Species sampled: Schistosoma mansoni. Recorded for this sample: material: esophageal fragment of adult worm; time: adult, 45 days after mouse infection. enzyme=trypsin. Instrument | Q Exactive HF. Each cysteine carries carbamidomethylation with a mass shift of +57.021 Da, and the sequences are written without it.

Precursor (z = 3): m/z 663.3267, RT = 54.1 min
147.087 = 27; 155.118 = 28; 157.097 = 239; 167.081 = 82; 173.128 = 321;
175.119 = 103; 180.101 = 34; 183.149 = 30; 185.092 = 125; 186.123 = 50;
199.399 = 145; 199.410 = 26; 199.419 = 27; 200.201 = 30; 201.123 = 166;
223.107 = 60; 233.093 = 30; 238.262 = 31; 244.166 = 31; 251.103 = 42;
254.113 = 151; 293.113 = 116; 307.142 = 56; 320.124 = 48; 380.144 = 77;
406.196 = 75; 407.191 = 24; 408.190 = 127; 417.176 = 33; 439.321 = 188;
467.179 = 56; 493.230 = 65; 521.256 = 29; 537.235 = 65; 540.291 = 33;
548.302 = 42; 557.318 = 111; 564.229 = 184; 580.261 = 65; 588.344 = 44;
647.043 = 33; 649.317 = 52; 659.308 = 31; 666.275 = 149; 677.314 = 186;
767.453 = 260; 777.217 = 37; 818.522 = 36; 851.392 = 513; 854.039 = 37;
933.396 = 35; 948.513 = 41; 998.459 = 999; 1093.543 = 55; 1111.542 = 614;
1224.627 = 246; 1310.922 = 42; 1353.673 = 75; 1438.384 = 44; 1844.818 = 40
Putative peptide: LSPSSYEIIFGKEETCK, 99%
PTMs: only the fixed ones; Elemental formula: C88H138N20O30S; Precursor error: -1.3 ppm; Share of listed intensity explained: 70%; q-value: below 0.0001; Species: Schistosoma mansoni; Stretches of unproven order: L1-S2, P3-Y6, G11-K12, C16-K17
Identified fragments: y2 = 307.142 | y3 = 408.190 | y4 = 537.235 | y5 = 666.275 | y7 = 851.392 | y8 = 998.459 | y9 = 1111.542 | y10 = 1224.627 | y11 = 1353.673 | b2 = 201.123 | a2 = 173.128 | internal-SP-CO = 157.097 | internal-SP-H2O = 167.081 | internal-SP = 185.092 | internal-GK = 186.123 | internal-SY-CO = 223.107 | internal-SY-H2O = 233.093 | internal-SY = 251.103 | internal-YE = 293.113 | internal-SYE = 380.144 | internal-YEI = 406.196 | internal-SSYE = 467.179 | internal-SYEI = 493.230 | internal-PSSYE = 564.229 | internal-PSSYEI = 677.314